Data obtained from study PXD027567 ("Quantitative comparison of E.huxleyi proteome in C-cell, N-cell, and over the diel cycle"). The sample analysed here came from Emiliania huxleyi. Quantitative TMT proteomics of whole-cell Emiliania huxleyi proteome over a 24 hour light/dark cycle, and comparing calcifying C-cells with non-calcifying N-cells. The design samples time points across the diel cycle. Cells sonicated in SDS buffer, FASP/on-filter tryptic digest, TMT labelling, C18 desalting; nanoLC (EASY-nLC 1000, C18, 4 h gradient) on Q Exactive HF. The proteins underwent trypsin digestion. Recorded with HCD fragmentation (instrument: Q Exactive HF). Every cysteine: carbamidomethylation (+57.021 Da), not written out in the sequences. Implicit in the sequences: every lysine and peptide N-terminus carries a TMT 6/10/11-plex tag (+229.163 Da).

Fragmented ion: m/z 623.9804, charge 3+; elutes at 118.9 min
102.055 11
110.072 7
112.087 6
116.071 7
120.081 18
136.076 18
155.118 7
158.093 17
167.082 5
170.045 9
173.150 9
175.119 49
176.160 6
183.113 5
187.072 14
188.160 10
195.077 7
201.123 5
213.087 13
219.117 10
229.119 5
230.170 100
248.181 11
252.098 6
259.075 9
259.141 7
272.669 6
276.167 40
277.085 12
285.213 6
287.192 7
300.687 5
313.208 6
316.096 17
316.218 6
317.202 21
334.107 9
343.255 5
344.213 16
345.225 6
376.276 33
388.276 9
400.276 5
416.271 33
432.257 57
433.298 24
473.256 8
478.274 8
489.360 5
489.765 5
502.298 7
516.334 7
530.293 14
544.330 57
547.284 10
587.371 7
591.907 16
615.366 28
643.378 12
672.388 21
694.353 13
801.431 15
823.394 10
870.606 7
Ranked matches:
  SVQAGEM[+15.9949]VEFDSGLR, 99%
Mods: oxidation on M7; Chemical formula: C76[13C]4H129N20[15N]O28S; Calculated monoisotopic mass: 1868.9141 Da; Cleavages seen: 12 of 14; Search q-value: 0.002; Peptide ends: one end was not made by the enzyme
Assignments:
102.055 → immonium E
112.087 → immonium R-NH3
120.081 → immonium F
158.093 → y1-NH3
175.119 → y1
230.170 → intact tag
316.096 → int. GEM[+15.9949]-H2O
317.202 → b1
334.107 → int. GEM[+15.9949]
345.225 → y3
388.276 → a2
416.271 → b2
432.257 → y4
516.334 → a3
544.330 → b3
547.284 → y5
587.371 → a4
615.366 → b4
672.388 → b5
694.353 → y6
801.431 → b6
823.394 → y7